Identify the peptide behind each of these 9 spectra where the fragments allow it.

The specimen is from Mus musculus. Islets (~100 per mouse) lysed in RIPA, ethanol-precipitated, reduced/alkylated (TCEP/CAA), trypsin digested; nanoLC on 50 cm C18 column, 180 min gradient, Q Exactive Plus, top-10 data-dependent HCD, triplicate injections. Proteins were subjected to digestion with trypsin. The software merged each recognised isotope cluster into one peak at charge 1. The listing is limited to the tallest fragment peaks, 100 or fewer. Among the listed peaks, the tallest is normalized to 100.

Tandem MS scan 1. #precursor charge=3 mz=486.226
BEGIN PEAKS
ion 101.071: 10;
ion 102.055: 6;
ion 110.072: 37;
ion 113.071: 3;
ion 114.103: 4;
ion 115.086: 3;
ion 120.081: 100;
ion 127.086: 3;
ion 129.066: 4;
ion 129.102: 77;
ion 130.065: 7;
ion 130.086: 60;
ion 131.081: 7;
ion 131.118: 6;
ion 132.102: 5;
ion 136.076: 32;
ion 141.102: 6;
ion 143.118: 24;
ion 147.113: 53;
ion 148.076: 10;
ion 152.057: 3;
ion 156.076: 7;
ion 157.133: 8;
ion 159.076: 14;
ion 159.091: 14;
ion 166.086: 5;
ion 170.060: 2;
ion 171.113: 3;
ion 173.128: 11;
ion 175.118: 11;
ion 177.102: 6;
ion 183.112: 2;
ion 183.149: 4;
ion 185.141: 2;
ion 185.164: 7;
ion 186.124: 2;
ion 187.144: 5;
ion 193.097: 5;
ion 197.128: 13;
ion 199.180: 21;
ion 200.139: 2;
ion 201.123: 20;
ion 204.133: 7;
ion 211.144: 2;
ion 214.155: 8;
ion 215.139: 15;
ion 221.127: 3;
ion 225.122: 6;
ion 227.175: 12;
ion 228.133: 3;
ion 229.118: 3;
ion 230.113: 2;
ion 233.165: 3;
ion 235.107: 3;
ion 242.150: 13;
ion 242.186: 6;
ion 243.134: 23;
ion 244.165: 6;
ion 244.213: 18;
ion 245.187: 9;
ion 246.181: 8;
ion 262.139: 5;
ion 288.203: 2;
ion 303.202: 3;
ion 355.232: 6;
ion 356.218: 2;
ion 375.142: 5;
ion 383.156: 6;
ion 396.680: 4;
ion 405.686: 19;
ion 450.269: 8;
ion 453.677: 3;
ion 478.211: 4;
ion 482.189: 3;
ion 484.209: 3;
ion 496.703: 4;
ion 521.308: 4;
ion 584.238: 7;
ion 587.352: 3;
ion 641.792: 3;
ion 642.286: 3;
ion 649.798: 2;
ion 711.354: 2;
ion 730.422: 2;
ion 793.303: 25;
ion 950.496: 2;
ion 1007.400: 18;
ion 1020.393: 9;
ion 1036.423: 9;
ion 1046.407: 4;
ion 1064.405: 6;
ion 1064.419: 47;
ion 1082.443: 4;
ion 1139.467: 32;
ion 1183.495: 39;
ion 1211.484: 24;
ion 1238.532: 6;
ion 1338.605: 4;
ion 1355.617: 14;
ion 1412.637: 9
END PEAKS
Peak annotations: 120.081 = F immonium, 129.102 = y1-18, 130.086 = y1-17, 147.113 = y1, 1064.419 = b11, 1183.495 = a12, 793.303 = b8, 1211.484 = b12, 1007.400 = b10, 159.076 = b2, 1355.617 = y13, 197.128 = y3^2, 242.150 = int. GAL, 1036.423 = a11, 246.181 = y2, 450.269 = y4, 131.081 = a2, 102.055 = E immonium, 1046.407 = b11-18, 230.113 = b3, 649.798 = y12^2
Sequence: TGALEGPEVDGFVK with a calcium ion in place of two protons (+37.947 Da); the site is not settled
Confidence: good
Observed mass: 1455.656 Da

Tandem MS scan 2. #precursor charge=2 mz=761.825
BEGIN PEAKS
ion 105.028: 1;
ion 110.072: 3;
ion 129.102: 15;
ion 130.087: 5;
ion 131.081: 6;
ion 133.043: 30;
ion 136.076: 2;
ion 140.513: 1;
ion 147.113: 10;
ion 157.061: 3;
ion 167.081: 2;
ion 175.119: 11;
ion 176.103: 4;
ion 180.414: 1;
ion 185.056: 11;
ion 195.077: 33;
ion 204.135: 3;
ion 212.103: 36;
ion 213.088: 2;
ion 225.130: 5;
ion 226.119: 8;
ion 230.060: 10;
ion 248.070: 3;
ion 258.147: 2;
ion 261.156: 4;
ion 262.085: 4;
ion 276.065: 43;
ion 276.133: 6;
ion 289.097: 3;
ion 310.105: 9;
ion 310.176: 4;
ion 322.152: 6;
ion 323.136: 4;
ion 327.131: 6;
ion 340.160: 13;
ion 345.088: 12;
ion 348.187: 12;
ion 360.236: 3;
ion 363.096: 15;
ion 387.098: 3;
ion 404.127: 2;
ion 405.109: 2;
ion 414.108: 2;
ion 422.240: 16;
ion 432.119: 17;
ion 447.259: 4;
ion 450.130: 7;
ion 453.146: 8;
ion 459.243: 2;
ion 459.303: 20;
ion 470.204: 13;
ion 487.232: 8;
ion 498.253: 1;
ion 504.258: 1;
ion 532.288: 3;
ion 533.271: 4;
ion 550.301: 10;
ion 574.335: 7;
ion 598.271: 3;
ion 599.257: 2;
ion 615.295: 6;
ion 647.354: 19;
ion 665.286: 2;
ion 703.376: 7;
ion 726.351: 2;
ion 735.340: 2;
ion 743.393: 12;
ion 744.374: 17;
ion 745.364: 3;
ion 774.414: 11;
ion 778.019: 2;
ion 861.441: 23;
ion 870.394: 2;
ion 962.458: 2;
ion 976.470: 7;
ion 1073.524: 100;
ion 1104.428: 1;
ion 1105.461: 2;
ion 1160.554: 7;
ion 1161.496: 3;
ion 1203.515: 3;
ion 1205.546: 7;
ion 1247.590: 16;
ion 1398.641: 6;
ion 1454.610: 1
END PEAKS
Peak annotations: -
Sequence: no peptide assigned
Observed mass: 1521.635 Da

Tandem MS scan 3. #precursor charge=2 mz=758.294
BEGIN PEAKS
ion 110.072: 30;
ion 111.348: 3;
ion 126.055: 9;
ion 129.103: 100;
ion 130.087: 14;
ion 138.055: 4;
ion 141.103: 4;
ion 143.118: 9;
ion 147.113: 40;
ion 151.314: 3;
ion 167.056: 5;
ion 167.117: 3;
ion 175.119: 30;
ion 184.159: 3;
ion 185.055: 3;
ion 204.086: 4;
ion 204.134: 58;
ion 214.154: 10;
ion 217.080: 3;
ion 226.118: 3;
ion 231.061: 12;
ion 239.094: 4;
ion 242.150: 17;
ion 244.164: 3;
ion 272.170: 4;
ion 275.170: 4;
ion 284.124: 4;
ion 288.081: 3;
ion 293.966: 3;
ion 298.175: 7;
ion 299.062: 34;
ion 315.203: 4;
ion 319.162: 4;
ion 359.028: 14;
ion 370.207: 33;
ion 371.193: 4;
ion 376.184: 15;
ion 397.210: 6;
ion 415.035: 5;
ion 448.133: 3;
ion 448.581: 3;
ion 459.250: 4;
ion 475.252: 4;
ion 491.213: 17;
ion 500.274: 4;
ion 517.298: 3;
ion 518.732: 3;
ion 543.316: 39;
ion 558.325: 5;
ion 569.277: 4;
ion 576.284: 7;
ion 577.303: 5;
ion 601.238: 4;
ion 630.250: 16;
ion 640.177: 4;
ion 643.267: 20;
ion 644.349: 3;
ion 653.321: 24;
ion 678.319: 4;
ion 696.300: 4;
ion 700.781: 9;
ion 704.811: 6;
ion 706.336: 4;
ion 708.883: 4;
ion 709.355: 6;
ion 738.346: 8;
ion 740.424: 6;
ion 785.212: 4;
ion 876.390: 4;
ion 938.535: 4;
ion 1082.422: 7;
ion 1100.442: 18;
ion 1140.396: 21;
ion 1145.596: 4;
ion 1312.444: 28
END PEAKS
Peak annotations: 129.103 = y1-18, 204.134 = y2, 147.113 = y1, 1312.444 = b13, 1140.396 = b11, 643.267 = y13^2, 1100.442 = y11, 491.213 = y5, 376.184 = y4, 130.087 = y1-17, 231.061 = b2, 700.781 = y14^2, 1082.422 = y11-18, 876.390 = y9, 640.177 = b6, 319.162 = y3, 288.081 = b3
Sequence: DDGQSDSQAVDGDGK + a sodium ion in place of a proton (+21.982 Da) (site open)
Confidence: good
Observed mass: 1514.573 Da

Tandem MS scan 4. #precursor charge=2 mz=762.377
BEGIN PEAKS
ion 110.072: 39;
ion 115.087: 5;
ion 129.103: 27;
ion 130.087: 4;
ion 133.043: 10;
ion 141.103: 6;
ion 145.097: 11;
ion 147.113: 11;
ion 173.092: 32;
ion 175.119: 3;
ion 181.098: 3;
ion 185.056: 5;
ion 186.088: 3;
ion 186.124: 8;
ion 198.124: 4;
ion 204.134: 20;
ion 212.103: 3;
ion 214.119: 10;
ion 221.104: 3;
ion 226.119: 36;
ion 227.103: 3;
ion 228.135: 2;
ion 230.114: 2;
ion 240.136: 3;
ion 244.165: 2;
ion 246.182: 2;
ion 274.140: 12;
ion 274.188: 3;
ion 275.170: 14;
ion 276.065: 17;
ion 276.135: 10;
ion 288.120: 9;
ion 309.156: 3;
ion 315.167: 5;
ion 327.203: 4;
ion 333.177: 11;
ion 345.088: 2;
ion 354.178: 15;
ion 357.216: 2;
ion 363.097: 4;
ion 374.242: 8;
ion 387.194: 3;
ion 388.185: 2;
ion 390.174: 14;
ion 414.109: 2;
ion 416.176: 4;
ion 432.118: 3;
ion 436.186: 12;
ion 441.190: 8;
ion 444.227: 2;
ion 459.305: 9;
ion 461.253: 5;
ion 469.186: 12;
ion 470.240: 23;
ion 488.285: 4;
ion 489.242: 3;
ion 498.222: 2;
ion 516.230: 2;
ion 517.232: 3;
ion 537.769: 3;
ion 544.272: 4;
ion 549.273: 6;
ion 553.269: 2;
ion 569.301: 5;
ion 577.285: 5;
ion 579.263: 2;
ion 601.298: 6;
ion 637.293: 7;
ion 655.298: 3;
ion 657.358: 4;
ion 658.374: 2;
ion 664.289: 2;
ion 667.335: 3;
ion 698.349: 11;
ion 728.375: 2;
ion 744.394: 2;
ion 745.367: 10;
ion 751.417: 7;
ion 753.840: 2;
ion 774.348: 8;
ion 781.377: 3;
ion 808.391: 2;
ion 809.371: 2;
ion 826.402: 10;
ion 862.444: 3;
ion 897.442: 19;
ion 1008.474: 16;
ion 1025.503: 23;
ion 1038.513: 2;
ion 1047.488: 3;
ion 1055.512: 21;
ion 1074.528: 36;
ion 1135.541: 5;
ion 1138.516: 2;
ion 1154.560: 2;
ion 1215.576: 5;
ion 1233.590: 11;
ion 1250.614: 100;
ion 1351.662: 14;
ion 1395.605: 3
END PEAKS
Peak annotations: 1250.614 = y10, 110.072 = H immonium, 226.119 = int. PQ, 173.092 = b2, 129.103 = y1-18, 1025.503 = y8, 470.240 = y3, 897.442 = y7, 1008.474 = y8-17, 354.178 = int. PQQ, 1351.662 = y11, 274.140 = b3, 1233.590 = y10-17, 333.177 = y2, 147.113 = y1, 698.349 = b7, 145.097 = a2, 826.402 = b8, 1135.541 = y9-18, 577.285 = y9^2, 569.301 = y4, 315.167 = y2-18, 130.087 = y1-17, 198.124 = int. PQ-28, 667.335 = y11-18^2, 808.391 = b8-18
Sequence: TATPQQAQEVHE[Carbamidomethyl]K
Confidence: fair
Observed mass: 1522.739 Da

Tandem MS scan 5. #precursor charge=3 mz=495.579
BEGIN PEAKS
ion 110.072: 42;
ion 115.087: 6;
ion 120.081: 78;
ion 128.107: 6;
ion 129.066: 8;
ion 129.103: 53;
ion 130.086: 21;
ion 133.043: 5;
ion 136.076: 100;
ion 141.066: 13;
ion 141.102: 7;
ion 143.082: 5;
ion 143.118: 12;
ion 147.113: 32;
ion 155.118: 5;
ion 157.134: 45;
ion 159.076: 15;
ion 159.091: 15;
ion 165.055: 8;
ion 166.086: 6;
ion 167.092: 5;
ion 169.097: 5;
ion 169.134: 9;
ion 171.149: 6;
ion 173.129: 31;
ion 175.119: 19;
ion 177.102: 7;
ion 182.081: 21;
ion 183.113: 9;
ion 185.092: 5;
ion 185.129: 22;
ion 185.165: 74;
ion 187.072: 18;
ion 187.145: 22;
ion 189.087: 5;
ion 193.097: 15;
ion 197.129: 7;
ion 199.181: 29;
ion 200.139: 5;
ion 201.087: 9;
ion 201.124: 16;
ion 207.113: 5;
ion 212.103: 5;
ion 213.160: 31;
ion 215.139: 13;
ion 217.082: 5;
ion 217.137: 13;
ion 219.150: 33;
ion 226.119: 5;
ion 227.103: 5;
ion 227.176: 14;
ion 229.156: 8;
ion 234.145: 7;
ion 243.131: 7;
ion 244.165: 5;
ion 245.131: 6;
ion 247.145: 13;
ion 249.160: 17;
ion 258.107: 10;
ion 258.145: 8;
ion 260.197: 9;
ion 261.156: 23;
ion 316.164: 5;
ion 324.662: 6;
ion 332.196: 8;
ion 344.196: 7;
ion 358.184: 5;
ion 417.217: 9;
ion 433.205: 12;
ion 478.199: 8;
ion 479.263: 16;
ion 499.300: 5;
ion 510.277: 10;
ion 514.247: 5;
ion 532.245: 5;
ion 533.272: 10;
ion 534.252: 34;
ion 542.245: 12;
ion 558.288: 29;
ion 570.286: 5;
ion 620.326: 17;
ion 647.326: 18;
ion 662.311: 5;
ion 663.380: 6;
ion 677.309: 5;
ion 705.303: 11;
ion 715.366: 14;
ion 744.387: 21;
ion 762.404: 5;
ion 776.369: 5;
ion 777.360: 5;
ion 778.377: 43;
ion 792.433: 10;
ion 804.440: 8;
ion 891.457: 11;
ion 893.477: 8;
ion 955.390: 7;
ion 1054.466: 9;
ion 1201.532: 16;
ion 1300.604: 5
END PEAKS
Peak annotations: 120.081 = F immonium, 157.134 = a2, 110.072 = H immonium, 185.129 = b2, 175.119 = y1, 1201.532 = y9, 1054.466 = y8, 417.217 = y3, 478.199 = y7^2, 955.390 = y7, 1300.604 = y10, 532.245 = y4
Sequence: ALVFVDNH[Carbamidomethyl]DNQR
Confidence: tentative
Other candidates: ALVFVD[Carbamidomethyl]NHDNQR (speculative)
The peaks do not settle the modification site.
Observed mass: 1483.715 Da

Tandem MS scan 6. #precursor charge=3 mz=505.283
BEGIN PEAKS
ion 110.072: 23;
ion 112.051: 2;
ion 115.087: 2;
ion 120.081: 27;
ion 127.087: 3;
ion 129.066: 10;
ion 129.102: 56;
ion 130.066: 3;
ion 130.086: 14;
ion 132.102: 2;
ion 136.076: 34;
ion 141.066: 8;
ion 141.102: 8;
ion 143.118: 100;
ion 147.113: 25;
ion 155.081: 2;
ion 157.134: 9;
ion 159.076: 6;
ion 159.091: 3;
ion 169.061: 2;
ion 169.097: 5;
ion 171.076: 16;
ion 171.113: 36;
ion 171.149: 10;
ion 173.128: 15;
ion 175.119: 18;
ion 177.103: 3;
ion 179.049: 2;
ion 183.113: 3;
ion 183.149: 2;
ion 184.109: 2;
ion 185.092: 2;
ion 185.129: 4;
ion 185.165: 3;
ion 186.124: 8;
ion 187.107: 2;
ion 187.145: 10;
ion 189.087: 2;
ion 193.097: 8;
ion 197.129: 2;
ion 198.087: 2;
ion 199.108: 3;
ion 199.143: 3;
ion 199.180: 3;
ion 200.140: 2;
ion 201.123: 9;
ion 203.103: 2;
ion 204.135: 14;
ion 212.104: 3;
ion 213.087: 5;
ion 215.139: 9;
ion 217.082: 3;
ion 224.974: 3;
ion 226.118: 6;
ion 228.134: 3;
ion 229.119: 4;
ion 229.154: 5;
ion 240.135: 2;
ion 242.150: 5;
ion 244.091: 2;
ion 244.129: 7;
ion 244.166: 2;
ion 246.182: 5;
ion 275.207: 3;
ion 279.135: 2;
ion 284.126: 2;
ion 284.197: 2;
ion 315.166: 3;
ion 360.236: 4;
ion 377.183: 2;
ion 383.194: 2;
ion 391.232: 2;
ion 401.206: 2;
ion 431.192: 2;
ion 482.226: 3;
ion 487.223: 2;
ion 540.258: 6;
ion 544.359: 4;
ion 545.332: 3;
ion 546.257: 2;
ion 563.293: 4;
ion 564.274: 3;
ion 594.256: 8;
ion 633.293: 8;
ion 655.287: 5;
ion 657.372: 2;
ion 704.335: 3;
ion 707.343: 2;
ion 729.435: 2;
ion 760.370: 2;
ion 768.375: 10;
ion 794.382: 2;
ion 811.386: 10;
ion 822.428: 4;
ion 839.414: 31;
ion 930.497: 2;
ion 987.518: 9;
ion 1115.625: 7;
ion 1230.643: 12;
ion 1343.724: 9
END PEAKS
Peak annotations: 143.118 = a2, 171.113 = b2, 839.414 = b8-17, 175.119 = y1, 1230.643 = y10, 768.375 = b7-17, 1343.724 = y11, 987.518 = y8, 1115.625 = y9, 544.359 = y4, 360.236 = y2, 284.197 = b3, 729.435 = y6
Sequence: GILDKEEANAIK[Carbamidomethyl]R
Confidence: good
Calculated mass: 1512.8260 Da
Observed mass: 1512.827 Da

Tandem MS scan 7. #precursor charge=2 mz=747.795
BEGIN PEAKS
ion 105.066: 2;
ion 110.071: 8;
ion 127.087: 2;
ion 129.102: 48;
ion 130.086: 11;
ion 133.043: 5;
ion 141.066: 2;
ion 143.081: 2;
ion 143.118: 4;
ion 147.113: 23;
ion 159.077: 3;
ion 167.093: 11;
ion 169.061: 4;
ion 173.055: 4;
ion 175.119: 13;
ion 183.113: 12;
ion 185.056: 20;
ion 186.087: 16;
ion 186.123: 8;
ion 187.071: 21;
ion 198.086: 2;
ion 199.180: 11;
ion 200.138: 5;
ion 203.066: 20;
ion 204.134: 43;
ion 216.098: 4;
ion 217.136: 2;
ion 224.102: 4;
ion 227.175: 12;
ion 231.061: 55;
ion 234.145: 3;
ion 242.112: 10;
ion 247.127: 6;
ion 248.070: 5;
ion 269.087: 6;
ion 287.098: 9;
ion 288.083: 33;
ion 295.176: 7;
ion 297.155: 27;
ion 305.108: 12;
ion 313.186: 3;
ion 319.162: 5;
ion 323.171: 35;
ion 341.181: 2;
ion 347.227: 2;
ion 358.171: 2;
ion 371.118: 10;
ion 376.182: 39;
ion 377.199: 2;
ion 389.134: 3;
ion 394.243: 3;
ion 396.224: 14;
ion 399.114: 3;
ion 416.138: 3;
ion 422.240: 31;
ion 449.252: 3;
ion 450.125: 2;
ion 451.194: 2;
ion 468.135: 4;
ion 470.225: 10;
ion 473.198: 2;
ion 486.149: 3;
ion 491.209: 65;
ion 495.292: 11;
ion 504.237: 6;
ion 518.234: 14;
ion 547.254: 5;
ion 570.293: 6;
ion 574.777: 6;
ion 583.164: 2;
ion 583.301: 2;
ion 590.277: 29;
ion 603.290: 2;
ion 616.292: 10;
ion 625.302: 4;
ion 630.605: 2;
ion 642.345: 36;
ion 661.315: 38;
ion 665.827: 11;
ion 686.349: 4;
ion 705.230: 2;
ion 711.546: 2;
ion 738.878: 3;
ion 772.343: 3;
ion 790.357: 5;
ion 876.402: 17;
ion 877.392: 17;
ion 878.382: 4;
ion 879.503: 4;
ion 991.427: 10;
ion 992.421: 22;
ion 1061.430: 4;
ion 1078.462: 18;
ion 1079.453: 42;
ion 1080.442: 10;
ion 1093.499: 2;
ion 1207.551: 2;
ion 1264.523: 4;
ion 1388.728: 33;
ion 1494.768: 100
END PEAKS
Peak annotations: 491.209 = y5, 231.061 = b2, 129.102 = y1-18, 204.134 = y2, 1079.453 = y11, 376.182 = y4, 661.315 = y7, 288.083 = b3, 590.277 = y6, 147.113 = y1, 992.421 = y10, 203.066 = a2, 877.392 = y9, 130.086 = y1-17, 186.123 = y2-18, 319.162 = y3, 790.357 = y8, 1264.523 = y13, 1061.430 = y11-18, 416.138 = b4, 772.343 = y8-18, 486.149 = b5-17, 399.114 = b4-17, 358.171 = y4-18, 473.198 = y5-18, 705.230 = b7
Sequence: DDGQSDSQ[Deamidated]AVDGDGK
Confidence: firm
Calculated mass: 1493.5754 Da
Observed mass: 1493.575 Da

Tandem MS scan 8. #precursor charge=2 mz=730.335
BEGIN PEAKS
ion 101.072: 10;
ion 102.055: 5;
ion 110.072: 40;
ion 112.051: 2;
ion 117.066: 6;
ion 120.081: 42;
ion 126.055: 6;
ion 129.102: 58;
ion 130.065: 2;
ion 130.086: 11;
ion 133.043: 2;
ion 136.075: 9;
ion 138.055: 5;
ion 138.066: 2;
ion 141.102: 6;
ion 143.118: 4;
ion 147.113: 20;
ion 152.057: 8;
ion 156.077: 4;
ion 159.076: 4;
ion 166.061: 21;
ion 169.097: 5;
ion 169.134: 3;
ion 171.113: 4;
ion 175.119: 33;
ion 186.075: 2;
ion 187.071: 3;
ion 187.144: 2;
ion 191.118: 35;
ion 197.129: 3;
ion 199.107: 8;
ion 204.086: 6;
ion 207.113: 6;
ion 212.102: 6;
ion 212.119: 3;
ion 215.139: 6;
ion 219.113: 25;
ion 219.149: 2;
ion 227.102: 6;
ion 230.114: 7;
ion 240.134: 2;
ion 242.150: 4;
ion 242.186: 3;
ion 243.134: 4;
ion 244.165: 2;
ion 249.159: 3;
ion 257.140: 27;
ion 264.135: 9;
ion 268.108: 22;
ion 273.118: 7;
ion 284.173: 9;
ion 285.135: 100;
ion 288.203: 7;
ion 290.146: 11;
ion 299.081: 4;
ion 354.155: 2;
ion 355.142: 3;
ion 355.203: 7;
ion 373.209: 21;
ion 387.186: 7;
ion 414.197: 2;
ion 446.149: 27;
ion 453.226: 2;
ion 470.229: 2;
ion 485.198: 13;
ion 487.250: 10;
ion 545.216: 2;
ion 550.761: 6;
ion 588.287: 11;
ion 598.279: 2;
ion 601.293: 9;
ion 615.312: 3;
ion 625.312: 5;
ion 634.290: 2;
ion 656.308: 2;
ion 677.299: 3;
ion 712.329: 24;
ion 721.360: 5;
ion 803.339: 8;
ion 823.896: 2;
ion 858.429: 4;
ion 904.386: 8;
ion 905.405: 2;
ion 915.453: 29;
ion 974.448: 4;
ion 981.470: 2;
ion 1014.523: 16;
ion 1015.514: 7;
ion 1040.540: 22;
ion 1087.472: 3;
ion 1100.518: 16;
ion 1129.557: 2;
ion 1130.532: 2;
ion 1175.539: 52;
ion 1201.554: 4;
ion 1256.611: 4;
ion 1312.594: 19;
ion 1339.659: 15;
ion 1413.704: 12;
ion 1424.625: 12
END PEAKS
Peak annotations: -
Sequence: no confident match
Observed mass: 1458.655 Da

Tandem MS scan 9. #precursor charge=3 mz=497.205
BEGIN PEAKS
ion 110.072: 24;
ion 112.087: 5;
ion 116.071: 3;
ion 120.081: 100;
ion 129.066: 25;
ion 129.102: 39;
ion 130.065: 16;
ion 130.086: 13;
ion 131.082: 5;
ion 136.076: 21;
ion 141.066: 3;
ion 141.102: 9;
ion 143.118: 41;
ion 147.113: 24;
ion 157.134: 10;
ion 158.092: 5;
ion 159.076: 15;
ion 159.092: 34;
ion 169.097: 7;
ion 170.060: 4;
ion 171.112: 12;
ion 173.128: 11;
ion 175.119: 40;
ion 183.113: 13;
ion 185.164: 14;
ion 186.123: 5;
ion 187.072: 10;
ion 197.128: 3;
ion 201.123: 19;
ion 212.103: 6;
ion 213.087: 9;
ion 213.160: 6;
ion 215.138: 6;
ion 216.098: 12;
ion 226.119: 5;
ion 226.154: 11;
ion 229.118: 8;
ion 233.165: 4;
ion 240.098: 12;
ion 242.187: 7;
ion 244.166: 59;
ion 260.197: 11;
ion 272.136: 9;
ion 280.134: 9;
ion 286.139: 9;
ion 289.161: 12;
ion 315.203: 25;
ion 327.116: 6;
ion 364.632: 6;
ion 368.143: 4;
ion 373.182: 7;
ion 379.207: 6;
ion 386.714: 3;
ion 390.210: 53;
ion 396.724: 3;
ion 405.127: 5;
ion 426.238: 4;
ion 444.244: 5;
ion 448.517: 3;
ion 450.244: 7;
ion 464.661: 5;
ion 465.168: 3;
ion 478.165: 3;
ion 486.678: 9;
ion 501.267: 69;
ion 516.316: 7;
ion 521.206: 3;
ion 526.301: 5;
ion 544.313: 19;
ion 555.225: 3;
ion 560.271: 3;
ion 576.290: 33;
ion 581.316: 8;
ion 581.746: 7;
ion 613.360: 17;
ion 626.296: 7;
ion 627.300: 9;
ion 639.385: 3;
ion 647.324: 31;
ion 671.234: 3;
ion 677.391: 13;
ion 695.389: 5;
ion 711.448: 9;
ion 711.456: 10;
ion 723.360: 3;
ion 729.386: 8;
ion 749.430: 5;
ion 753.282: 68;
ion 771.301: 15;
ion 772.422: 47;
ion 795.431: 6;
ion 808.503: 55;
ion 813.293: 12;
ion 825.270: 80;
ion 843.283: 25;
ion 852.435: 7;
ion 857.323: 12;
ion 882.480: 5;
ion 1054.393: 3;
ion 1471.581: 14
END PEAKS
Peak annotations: 120.081 = F immonium, 825.270 = b7-18, 390.210 = y3, 175.119 = y1, 159.092 = W immonium, 576.290 = y4, 647.324 = y5, 843.283 = b7, 240.098 = b2-18, 289.161 = y2, 486.678 = y8^2, 272.136 = y2-17, 280.134 = y4-17^2, 373.182 = y3-17, 112.087 = R-17 immonium, 158.092 = y1-17, 671.234 = b5, 478.165 = y8-17^2
Sequence: EQFLDGDAWTNR with a calcium ion in place of two protons (+37.947 Da); the site is not settled
Confidence: good
Observed mass: 1488.593 Da